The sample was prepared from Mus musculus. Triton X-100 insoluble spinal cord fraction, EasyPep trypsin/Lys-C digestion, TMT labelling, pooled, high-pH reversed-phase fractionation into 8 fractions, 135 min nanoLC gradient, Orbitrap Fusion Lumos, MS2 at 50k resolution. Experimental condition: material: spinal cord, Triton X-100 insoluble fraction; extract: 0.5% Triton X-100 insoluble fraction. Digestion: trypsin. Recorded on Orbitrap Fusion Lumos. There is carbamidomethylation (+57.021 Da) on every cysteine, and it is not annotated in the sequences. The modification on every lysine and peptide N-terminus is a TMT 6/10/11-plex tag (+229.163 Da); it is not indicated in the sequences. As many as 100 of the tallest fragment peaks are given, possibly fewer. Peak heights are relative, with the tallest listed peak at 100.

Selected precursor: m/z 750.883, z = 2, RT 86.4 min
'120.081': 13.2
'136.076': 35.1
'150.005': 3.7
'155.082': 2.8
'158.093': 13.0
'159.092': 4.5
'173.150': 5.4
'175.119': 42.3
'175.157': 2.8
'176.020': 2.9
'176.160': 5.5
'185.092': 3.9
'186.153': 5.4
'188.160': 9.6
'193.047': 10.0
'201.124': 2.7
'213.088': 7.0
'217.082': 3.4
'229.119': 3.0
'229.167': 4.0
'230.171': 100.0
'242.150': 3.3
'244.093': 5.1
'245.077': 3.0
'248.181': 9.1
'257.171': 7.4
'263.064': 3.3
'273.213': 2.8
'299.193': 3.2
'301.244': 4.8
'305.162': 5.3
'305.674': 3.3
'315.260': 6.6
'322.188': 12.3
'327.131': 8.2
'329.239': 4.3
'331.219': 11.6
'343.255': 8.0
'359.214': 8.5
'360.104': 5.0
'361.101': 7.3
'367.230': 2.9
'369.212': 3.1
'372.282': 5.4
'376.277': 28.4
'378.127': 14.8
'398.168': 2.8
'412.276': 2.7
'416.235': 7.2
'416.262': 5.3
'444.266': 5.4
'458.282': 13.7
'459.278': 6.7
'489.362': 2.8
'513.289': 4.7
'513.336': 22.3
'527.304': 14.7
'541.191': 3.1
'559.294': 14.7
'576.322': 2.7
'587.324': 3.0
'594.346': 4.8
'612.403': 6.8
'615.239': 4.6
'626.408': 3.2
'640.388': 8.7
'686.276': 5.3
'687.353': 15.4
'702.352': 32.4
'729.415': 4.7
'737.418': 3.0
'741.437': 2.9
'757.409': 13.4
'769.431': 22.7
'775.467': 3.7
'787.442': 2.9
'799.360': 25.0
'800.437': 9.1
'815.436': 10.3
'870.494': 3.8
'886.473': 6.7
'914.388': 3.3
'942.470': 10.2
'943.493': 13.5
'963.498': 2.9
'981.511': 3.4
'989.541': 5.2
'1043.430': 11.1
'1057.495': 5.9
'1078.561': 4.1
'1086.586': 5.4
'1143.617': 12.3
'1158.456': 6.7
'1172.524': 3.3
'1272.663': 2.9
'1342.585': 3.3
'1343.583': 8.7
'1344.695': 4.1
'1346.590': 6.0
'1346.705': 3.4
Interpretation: VDDQIYSEFR, high, 99%
Modified residues: only the fixed ones; Calculated mass: 1499.7459 Da; Stretches of unproven order: S7-E8
Interpreted peaks: 230.171 tag ion, 175.119 y1, 136.076 immonium Y, 687.353 b4, 559.294 b3, 120.081 immonium F, 158.093 y1-17, 322.188 y2, 942.470 y7, 800.437 b5, 1057.495 y8, 444.266 b2, 305.162 y2-17, 301.244 a1, 329.239 b1, 1172.524 y9, 963.498 b6
Probable second peptide in the scan: EGPPFISEAAVR (2+, m/z 751.42): 416.235 b2, 416.262 y4, 513.289 b3, 757.409 b5, 870.494 b6, 989.541 y9, 1143.617 y11